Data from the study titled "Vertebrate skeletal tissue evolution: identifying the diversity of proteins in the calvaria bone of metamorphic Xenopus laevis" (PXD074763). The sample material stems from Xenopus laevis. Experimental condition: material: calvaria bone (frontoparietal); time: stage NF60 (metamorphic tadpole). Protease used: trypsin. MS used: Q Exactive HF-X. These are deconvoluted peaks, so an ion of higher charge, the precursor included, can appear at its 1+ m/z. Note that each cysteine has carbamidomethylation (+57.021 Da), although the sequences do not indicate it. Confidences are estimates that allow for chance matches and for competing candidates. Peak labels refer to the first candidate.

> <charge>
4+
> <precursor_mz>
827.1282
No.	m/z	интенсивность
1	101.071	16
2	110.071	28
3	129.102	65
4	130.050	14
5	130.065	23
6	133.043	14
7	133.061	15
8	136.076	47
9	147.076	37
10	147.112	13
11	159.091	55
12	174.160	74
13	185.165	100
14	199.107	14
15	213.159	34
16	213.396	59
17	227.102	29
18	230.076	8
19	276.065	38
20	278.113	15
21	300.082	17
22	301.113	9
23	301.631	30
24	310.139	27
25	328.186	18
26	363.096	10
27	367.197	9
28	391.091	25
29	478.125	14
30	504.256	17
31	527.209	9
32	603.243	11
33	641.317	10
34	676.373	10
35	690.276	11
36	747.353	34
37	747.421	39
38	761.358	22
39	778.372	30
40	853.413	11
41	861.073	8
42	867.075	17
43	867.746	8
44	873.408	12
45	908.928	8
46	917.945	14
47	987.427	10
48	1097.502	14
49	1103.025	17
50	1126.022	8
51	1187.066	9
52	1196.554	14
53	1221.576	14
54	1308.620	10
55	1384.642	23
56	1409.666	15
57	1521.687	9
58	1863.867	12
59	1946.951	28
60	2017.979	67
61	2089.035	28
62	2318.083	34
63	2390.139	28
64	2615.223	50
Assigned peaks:
147.11 → y1
367.20 → y3
504.26 → y4
641.32 → y5
778.37 → y6
1221.58 → y10
1384.64 → y11
1521.69 → y12
761.36 → y12^2+
853.41 → y14^2+
917.95 → y15^2+
1103.03 → y19^2+
2390.14 → y21
1308.62 → y23^2+
213.16 → b2
328.19 → b3
603.24 → b5
690.28 → b6
129.10 → y1-H2O
147.08 → y2-NH3^2+
908.93 → y15-H2O^2+
1187.07 → y21-NH3^2+
185.17 → a2
301.11 → int AND
363.10 → int CDS
391.09 → int DCD
478.13 → int DCDS
527.21 → int N[Deamidated]HHH
110.07 → immonium H
133.04 → immonium C(cam)
136.08 → immonium Y
First choice: IVDCDSPEANDAALEALHYINTN[Deamidated]HHHGYK
Confidence in the match: 55%
Other candidates: IVDCDSPEANDAALEALHYIN[Deamidated]TNHHHGYK - 40%
Same sequence; the site is what is uncertain.